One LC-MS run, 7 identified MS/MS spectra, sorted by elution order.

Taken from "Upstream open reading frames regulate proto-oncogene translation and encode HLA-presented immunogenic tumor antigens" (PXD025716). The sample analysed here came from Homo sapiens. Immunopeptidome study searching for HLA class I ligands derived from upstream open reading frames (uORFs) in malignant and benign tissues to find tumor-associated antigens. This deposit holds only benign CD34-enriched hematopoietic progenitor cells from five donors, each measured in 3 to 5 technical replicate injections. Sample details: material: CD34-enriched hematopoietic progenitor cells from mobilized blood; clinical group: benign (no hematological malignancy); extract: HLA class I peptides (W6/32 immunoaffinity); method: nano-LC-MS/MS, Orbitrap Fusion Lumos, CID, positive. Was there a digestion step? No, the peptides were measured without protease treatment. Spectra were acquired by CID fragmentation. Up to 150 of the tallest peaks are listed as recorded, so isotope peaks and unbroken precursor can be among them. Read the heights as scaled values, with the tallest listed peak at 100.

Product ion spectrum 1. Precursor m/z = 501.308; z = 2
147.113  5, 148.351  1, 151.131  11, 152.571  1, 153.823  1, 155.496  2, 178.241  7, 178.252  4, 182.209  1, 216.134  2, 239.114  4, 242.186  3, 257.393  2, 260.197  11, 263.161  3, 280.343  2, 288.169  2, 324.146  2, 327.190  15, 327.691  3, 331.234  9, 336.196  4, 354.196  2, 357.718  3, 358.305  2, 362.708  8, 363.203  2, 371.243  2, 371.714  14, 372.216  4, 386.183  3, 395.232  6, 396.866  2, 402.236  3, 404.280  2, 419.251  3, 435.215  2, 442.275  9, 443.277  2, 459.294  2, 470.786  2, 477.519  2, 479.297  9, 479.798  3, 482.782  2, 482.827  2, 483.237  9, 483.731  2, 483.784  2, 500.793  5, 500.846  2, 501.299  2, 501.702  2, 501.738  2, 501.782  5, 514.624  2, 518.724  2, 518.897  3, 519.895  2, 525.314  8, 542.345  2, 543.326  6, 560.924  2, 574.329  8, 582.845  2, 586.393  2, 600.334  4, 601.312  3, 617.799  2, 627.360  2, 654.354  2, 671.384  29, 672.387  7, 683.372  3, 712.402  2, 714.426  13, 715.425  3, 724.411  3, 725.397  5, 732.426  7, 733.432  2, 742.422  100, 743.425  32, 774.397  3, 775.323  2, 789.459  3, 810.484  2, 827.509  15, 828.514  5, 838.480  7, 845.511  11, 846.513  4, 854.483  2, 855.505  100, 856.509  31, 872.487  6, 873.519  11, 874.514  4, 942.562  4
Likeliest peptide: RITATQALK (99%)
Ion assignments: 147.113 = y1, 242.186 = y2-H2O, 260.197 = y2, 263.161 = b5-H2O²⁺, 327.190 = b6-H2O²⁺, 327.691 = b6-H2O²⁺+i, 331.234 = y3, 336.196 = b6²⁺, 362.708 = b7-H2O²⁺, 363.203 = b7-NH3²⁺, 371.243 = b3, 371.714 = b7²⁺, 372.216 = b7²⁺+i, 419.251 = b8-H2O²⁺, 442.275 = b4, 443.277 = b4+i, 459.294 = y4, 525.314 = b5-H2O, 543.326 = b5, 654.354 = b6-NH3, 671.384 = b6, 672.387 = b6+i, 714.426 = a7, 715.425 = a7+i, 724.411 = b7-H2O, 725.397 = b7-NH3, 732.426 = y7, 733.432 = y7+i, 742.422 = b7, 743.425 = b7+i, 827.509 = a8, 828.514 = a8+i, 838.480 = b8-NH3, 845.511 = y8, 846.513 = y8+i, 855.505 = b8, 856.509 = b8+i

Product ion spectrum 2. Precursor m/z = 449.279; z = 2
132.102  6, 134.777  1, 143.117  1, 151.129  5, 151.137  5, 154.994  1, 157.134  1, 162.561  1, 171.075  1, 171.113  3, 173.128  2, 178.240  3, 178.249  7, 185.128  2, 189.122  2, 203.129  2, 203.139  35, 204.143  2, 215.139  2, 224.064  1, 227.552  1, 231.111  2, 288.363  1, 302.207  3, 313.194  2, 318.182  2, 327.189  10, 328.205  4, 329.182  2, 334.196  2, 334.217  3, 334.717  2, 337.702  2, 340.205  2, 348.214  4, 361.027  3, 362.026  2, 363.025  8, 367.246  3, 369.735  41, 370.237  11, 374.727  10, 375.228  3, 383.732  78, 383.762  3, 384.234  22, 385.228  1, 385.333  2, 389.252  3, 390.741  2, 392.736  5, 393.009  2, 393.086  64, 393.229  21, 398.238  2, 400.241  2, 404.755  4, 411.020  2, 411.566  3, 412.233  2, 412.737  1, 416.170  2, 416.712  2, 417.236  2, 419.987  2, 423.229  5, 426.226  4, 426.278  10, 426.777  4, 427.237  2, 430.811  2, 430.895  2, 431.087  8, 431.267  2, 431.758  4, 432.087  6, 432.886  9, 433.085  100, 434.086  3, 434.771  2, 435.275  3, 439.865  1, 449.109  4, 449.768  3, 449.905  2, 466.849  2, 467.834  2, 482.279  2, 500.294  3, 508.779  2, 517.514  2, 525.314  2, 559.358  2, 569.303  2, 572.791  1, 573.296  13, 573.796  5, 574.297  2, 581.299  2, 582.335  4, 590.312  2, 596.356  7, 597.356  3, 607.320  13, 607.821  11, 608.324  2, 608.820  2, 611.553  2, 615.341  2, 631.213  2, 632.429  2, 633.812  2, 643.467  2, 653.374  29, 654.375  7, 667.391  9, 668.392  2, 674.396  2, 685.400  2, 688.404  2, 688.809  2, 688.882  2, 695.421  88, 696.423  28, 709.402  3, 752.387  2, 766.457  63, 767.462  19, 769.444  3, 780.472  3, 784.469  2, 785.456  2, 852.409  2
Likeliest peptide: LPRASAVAL (99%)
Ion assignments: 132.102 = y1, 185.128 = y2-H2O, 203.139 = y2, 204.143 = y2+i, 302.207 = y3, 329.182 = ASAV internal, 348.214 = b7²⁺, 367.246 = b3, 374.727 = b8-H2O²⁺, 375.228 = b8-H2O²⁺+i, 383.732 = b8²⁺, 384.234 = b8²⁺+i, 392.736 = y8²⁺, 412.233 = PRAS internal, 525.314 = b5, 582.335 = PRASAV internal, 596.356 = b6, 597.356 = b6+i, 695.421 = b7, 696.423 = b7+i, 766.457 = b8, 767.462 = b8+i, 784.469 = y8

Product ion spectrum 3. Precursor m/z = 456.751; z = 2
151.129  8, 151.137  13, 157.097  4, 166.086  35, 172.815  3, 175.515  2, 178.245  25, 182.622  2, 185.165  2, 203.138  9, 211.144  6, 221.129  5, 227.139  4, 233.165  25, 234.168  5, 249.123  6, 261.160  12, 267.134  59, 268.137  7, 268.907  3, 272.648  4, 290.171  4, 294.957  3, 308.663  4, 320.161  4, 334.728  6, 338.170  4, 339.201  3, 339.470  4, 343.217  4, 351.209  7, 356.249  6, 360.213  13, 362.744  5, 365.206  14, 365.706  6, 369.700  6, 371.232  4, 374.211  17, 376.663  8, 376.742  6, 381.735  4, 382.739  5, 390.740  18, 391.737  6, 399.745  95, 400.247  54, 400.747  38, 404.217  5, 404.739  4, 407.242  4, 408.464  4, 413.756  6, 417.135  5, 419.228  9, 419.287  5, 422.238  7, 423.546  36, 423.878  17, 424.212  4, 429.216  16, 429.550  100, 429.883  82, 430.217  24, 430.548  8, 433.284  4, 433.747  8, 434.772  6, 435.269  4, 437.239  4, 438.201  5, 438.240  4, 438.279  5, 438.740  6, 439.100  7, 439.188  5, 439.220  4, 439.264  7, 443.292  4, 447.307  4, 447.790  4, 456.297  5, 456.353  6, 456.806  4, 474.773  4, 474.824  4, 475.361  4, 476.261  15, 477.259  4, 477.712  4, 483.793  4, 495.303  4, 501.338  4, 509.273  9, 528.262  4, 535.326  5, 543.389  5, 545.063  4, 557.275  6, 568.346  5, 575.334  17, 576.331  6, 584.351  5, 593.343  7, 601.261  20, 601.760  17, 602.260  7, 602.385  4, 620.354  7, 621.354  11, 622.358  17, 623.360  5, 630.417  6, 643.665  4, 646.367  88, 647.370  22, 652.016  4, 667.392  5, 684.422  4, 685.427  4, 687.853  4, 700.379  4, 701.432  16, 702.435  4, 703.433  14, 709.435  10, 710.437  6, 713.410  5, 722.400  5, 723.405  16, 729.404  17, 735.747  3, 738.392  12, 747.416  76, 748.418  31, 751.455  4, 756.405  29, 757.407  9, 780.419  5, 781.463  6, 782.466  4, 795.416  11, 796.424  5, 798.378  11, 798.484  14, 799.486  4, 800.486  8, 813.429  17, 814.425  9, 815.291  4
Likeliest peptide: VGYRVATF (99%)
Ion assignments: 157.097 = b2, 166.086 = y1, 249.123 = y2-H2O, 267.134 = y2, 268.137 = y2+i, 320.161 = b3, 338.170 = y3, 365.206 = b7-H2O²⁺, 365.706 = b7-H2O²⁺+i, 369.700 = y6-H2O²⁺, 374.211 = b7²⁺, 419.228 = y4-H2O, 437.239 = y4, 476.261 = b4, 575.334 = b5, 593.343 = y5, 646.367 = b6, 647.370 = b6+i, 729.404 = b7-H2O, 738.392 = y6-H2O, 747.416 = b7, 748.418 = b7+i, 756.405 = y6, 757.407 = y6+i, 795.416 = y7-H2O, 796.424 = y7-H2O+i, 813.429 = y7, 814.425 = y7+i

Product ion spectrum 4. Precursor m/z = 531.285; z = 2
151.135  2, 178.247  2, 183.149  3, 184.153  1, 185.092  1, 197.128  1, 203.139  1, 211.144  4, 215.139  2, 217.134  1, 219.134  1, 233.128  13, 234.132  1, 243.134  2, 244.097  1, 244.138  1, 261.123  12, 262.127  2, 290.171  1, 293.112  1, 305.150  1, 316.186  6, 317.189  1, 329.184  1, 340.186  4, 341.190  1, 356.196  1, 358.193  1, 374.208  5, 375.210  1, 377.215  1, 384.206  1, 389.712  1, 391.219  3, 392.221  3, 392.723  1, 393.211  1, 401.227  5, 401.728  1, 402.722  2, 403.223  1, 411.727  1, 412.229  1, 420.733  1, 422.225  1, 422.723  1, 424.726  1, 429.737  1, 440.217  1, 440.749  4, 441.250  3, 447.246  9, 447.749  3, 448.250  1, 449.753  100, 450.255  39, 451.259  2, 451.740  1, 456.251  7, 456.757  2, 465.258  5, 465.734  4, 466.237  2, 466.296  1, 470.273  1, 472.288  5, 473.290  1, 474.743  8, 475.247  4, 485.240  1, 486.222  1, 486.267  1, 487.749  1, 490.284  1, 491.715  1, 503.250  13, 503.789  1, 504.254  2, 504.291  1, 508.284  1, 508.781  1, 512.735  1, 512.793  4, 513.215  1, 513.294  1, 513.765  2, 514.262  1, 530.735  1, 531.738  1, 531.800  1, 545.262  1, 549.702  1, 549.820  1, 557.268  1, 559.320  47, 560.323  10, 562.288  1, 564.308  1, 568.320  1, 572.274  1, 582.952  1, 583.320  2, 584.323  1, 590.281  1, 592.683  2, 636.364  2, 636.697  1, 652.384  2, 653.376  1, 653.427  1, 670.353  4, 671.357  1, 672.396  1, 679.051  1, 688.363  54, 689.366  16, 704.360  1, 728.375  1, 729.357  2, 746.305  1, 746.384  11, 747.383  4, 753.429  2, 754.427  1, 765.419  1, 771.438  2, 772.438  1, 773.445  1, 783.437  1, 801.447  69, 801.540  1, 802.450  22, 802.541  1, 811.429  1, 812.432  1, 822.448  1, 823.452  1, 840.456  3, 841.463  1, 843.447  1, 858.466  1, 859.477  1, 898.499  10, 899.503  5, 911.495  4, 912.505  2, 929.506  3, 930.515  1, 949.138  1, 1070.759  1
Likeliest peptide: YPLESRPSL (99%)
Ion assignments: 183.149 = PL-CO internal, 184.153 = PL-CO internal+i, 185.092 = PS internal, 211.144 = PL internal, 215.139 = LE-CO internal, 219.134 = y2, 233.128 = a2, 234.132 = a2+i, 243.134 = LE internal, 244.138 = LE internal+i, 261.123 = b2, 262.127 = b2+i, 316.186 = y3, 317.189 = y3+i, 340.186 = PLE internal, 341.190 = SRP internal, 356.196 = b3-H2O, 374.208 = b3, 375.210 = b3+i, 401.227 = y7²⁺, 401.728 = y7²⁺+i, 422.225 = b7²⁺, 440.749 = y8-H2O²⁺, 441.250 = y8-H2O²⁺+i, 449.753 = y8²⁺, 450.255 = y8²⁺+i, 465.734 = b8²⁺, 466.237 = b8²⁺+i, 472.288 = y4, 473.290 = y4+i, 485.240 = b4-H2O, 486.267 = LESR internal, 503.250 = b4, 504.254 = b4+i, 559.320 = y5, 560.323 = y5+i, 562.288 = a5, 572.274 = b5-H2O, 583.320 = PLESR internal, 584.323 = PLESR internal+i, 590.281 = b5, 670.353 = y6-H2O, 671.357 = y6-H2O+i, 688.363 = y6, 689.366 = y6+i, 728.375 = b6-H2O, 729.357 = b6-NH3, 746.384 = b6, 747.383 = b6+i, 783.437 = y7-H2O, 801.447 = y7, 802.450 = y7+i, 898.499 = y8, 899.503 = y8+i

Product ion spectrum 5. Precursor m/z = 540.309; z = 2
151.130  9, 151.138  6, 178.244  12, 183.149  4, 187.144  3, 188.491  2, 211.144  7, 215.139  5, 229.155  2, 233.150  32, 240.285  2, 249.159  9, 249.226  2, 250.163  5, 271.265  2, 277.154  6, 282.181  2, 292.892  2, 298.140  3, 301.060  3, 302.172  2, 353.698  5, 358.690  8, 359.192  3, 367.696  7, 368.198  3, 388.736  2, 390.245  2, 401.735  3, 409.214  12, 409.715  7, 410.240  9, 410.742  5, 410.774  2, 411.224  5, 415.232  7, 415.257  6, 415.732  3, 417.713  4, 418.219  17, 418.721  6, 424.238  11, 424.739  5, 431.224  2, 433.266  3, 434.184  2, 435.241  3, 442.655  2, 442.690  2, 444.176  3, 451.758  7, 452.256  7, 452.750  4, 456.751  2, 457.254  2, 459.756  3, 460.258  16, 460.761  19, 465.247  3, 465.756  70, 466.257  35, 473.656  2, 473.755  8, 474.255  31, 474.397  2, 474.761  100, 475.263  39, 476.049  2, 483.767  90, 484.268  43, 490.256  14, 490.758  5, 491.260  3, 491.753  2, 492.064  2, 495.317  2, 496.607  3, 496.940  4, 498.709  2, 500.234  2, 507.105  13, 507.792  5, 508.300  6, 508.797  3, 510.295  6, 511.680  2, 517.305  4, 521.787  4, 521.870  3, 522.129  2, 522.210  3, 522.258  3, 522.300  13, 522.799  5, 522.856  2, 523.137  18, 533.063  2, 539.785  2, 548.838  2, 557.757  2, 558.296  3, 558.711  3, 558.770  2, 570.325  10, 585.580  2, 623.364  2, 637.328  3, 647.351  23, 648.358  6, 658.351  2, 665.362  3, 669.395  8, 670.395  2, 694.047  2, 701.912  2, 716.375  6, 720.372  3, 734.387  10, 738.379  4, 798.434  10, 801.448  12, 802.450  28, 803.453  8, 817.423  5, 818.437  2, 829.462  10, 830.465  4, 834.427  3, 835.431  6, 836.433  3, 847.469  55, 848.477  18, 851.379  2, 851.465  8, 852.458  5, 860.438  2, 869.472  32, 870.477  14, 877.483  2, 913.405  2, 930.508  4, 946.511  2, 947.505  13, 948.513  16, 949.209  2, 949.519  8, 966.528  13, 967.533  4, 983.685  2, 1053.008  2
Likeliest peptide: LPAEVHSLTL (99%)
Ion assignments: 183.149 = a2, 211.144 = b2, 215.139 = y2-H2O, 233.150 = y2, 282.181 = b3, 298.140 = PAE internal, 302.172 = SLT internal, 358.690 = b7-H2O²⁺, 359.192 = b7-H2O²⁺+i, 367.696 = b7²⁺, 368.198 = b7²⁺+i, 411.224 = b4, 415.232 = b8-H2O²⁺, 415.257 = y4-H2O, 415.732 = b8-H2O²⁺+i, 424.238 = b8²⁺, 424.739 = b8²⁺+i, 433.266 = y4, 435.241 = y8²⁺, 465.756 = b9-H2O²⁺, 466.257 = b9-H2O²⁺+i, 474.761 = b9²⁺, 475.263 = b9²⁺+i, 483.767 = y9²⁺, 484.268 = y9²⁺+i, 510.295 = b5, 570.325 = y5, 647.351 = b6, 648.358 = b6+i, 669.395 = y6, 670.395 = y6+i, 716.375 = b7-H2O, 734.387 = b7, 798.434 = y7, 829.462 = b8-H2O, 830.465 = b8-H2O+i, 847.469 = b8, 848.477 = b8+i, 851.465 = y8-H2O, 869.472 = y8, 870.477 = y8+i, 930.508 = b9-H2O, 948.513 = b9, 949.519 = b9+i, 966.528 = y9, 967.533 = y9+i

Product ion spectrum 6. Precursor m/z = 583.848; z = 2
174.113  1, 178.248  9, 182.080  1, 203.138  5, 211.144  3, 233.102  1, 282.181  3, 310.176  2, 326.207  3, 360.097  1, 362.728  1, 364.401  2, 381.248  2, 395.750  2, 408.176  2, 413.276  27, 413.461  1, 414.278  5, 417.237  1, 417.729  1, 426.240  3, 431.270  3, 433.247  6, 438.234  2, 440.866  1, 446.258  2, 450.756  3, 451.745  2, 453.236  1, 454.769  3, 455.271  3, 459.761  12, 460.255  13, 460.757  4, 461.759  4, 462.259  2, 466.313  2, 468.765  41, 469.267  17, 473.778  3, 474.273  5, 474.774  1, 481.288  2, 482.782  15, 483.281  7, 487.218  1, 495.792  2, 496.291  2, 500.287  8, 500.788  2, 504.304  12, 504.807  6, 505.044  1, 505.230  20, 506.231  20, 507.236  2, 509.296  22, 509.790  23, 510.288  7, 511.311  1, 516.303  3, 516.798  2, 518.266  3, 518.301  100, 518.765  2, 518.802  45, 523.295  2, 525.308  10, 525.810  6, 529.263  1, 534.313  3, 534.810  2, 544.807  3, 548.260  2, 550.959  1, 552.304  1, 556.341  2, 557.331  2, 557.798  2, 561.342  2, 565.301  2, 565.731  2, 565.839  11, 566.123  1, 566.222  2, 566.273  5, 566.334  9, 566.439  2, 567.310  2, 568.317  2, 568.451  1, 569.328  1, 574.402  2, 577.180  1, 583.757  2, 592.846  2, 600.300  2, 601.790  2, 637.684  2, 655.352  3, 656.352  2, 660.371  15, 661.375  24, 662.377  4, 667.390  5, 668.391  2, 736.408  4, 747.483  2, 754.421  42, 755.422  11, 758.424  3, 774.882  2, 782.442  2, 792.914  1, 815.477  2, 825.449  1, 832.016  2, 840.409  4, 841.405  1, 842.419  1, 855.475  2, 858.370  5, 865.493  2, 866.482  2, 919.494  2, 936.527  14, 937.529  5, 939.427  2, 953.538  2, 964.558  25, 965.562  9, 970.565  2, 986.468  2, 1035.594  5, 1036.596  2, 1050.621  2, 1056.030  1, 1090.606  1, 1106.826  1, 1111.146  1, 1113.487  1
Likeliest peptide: VPRLNSSPLAL (99%)
Ion assignments: 203.138 = y2, 211.144 = PL internal, 282.181 = PLA internal, 413.276 = y4, 414.278 = y4+i, 417.237 = b8-H2O²⁺, 417.729 = b8-NH3²⁺, 426.240 = b8²⁺, 466.313 = b4, 473.778 = b9-H2O²⁺, 474.273 = b9-NH3²⁺, 474.774 = b9-NH3²⁺+i, 481.288 = PRLN internal, 482.782 = b9²⁺, 483.281 = b9²⁺+i, 509.296 = b10-H2O²⁺, 509.790 = b10-NH3²⁺, 510.288 = b10-NH3²⁺+i, 518.301 = b10²⁺, 518.802 = b10²⁺+i, 525.308 = y10-H2O²⁺, 525.810 = y10-H2O²⁺+i, 534.313 = y10²⁺, 534.810 = y10²⁺+i, 568.317 = PRLNS internal, 569.328 = y6-H2O, 655.352 = PRLNSS internal, 656.352 = PRLNSS internal+i, 667.390 = b6, 668.391 = b6+i, 736.408 = b7-H2O, 754.421 = b7, 755.422 = b7+i, 953.538 = y9-NH3, 964.558 = b9, 965.562 = b9+i, 970.565 = y9, 1035.594 = b10, 1036.596 = b10+i

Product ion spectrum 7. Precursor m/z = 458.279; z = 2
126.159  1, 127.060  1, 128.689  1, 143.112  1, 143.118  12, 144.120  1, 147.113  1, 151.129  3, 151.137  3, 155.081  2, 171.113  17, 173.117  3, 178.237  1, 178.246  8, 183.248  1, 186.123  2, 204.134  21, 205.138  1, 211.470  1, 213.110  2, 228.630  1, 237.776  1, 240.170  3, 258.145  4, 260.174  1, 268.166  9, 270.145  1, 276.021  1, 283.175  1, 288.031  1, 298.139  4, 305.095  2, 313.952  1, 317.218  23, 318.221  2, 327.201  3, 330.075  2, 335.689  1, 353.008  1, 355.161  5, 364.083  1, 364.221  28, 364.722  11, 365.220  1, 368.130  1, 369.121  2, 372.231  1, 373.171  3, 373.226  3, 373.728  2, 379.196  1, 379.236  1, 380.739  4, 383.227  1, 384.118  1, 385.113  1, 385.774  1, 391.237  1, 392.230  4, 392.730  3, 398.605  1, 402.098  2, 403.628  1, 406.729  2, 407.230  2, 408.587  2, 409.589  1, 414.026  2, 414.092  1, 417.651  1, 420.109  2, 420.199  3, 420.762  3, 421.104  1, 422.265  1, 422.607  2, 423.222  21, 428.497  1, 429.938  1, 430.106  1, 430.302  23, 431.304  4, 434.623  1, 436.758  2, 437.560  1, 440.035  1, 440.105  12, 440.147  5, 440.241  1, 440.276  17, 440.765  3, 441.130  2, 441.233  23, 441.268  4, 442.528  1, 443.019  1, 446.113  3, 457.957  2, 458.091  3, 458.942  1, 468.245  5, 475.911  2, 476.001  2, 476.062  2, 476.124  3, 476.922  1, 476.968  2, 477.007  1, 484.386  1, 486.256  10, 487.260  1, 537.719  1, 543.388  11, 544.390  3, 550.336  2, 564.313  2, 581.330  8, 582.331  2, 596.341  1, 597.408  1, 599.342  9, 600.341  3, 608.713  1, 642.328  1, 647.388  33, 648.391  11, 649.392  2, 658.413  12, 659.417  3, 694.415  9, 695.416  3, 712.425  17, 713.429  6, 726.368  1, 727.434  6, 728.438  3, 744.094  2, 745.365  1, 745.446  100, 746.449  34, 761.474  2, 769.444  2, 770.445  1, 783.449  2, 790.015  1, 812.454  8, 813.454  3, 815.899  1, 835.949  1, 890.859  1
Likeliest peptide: GLSDIILGK (99%)
Ion assignments: 143.118 = a2, 144.120 = a2+i, 147.113 = y1, 171.113 = b2, 186.123 = y2-H2O, 204.134 = y2, 205.138 = y2+i, 258.145 = b3, 317.218 = y3, 318.221 = y3+i, 355.161 = b4-H2O, 364.221 = y7-H2O²⁺, 364.722 = y7-H2O²⁺+i, 365.220 = y7-H2O²⁺+2i, 373.171 = b4, 373.226 = y7²⁺, 373.728 = y7²⁺+i, 420.762 = y8-H2O²⁺, 430.302 = y4, 431.304 = y4+i, 468.245 = b5-H2O, 486.256 = b5, 487.260 = b5+i, 543.388 = y5, 544.390 = y5+i, 581.330 = b6-H2O, 582.331 = b6-H2O+i, 599.342 = b6, 600.341 = b6+i, 658.413 = y6, 659.417 = y6+i, 694.415 = b7-H2O, 695.416 = b7-H2O+i, 712.425 = b7, 713.429 = b7+i, 727.434 = y7-H2O, 728.438 = y7-H2O+i, 745.446 = y7, 746.449 = y7+i, 769.444 = b8, 770.445 = b8+i